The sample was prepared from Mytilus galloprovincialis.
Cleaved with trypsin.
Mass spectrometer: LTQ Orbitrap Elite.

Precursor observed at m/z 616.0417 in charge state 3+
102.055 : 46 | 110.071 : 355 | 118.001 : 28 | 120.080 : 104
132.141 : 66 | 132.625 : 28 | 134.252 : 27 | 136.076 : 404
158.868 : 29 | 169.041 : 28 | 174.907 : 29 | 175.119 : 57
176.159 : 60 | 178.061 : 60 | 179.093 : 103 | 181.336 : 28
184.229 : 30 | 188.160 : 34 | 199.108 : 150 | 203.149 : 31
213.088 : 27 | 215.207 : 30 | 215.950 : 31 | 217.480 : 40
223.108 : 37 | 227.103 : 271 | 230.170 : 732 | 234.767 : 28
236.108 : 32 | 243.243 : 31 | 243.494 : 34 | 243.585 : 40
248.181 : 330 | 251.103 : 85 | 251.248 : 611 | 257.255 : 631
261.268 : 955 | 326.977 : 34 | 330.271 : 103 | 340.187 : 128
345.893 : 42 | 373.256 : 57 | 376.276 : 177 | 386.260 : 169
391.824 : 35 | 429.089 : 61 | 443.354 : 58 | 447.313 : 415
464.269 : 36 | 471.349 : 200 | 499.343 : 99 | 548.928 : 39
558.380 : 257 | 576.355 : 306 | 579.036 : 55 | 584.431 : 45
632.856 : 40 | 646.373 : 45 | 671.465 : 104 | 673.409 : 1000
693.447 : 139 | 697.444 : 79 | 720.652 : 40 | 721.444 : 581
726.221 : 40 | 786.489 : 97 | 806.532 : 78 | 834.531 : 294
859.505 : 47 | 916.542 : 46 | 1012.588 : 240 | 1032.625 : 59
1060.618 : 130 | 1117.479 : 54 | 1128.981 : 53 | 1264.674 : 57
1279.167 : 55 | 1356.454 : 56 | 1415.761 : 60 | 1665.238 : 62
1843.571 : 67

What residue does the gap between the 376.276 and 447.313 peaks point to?
For a gap of 71.037, the match is alanine (A), with residue mass 71.037.

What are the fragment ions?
[(376.276, "y1"), (447.313, "y2"), (576.355, "y3"), (673.409, "y4"), (786.489, "y5"), (1012.588, "y7"), (251.103, "b2"), (721.444, "b4"), (834.531, "b5"), (1060.618, "b7"), (223.108, "a2"), (693.447, "a4"), (806.532, "a5"), (1032.625, "a7"), (340.187, "int. LPE"), (558.380, "int. SIK[TMT6plex]"), (584.431, "int. IK[TMT6plex]L"), (671.465, "int. SIK[TMT6plex]L"), (697.444, "int. K[TMT6plex]LPE"), (102.055, "immonium E"), (136.076, "immonium Y"), (230.170, "intact tag")]

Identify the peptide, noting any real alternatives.
YSIK[TMT6plex]LPELPEAK[TMT6plex] (confidence 99%)

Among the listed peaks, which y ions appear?
y1, y2, y3, y4, y5 and y7.

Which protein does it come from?
TEPP protein (MGAL_10B057165, A0A8B6EWV8), residues 132 to 143; number of other genes with the same peptide: 1.

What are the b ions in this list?
b2, b4, b5 and b7.